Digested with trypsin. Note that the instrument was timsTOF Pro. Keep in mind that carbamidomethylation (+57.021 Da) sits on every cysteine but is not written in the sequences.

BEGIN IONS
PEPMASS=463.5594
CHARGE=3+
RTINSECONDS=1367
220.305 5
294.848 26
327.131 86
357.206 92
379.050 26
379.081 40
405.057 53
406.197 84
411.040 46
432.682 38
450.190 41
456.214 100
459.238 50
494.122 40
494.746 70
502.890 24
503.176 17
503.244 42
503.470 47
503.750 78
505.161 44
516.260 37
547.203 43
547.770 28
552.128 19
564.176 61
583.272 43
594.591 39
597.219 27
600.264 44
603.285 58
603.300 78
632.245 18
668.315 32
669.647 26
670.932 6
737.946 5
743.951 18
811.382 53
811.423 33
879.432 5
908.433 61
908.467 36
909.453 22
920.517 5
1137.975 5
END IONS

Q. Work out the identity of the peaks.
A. 459.238: y3 +FHR; 516.260: y4 +G; 603.285: y5 +S; 811.382: y7 +AH; 406.197: y7²⁺; 908.433: y8 +P; 503.244: y9²⁺ +P

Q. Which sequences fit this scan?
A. QAPSPPAHSGFHR (prob. 99%)